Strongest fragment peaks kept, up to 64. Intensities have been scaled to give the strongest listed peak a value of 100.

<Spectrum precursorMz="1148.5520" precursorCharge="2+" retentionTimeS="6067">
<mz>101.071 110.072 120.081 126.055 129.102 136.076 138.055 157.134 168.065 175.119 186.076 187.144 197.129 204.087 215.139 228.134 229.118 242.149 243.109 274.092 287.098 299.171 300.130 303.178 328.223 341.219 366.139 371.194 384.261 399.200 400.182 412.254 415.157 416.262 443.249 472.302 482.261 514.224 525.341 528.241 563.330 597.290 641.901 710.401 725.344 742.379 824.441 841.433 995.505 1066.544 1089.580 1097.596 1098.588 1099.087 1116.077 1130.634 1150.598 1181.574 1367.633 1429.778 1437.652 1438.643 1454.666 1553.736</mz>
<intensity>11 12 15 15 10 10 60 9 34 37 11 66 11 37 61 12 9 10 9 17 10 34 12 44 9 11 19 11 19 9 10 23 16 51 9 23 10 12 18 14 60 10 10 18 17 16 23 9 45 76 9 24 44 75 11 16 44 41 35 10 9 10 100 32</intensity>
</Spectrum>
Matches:
- TIIDGNQVSGEDAGNNFFLQR as its M+1 isotope, probability 90%
Elemental formula: C98H151N29O35 | Calculated mass: 2294.0927 Da | Matched intensity: 58% | Bonds covered: 15 of 20 | Protein: NEDD8-activating enzyme E1 regulatory subunit (NAE1, Q13564) | Protein's organism: Homo sapiens | Order not fixed by the main ion series: T1-I2, G5-Q7, G10-E11, G14-N15
Identified fragments: 101.071 [imm. Q] | 120.081 [imm. F] | 175.119 [y1] | 187.144 [a2] | 197.129 [b2-H2O] | 215.139 [b2] | 228.134 [internal-QV] | 229.118 [internal-ID] | 242.149 [internal-LQ] | 243.109 [internal-NQ] | 287.098 [internal-DGN] | 300.130 [internal-GNQ] | 303.178 [y2] | 328.223 [b3] | 399.200 [internal-GNQV] | 400.182 [internal-IDGN] | 415.157 [internal-DGNQ] | 416.262 [y3] | 443.249 [b4] | 482.261 [b5-H2O] | 563.330 [y4] | 597.290 [b6-NH3] | 710.401 [y5] | 725.344 [b7-NH3] | 742.379 [b7] | 824.441 [y6] | 841.433 [b8] | 995.505 [y8] | 1066.544 [y9] | 1181.574 [y10] | 1367.633 [y12] | 1437.652 [y13-NH3] | 1454.666 [y13] | 1553.736 [y14]

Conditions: Sample: Homo sapiens. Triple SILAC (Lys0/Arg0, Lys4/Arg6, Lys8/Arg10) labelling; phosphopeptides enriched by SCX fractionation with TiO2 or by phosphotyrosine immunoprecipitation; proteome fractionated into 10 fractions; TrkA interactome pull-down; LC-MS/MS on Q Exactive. Conditions of this sample: strain: SH-SY5Y; material: cells; genotype: tetracycline-inducible TrkA expression, induced; treatment: NGF, unstimulated control (SILAC mix); method: Q Exactive, triple SILAC labelling; extract: whole proteome, fractionated; silac time points: 0, 24, 48 h; fraction: F6. For these spectra the fragmentation method was HCD.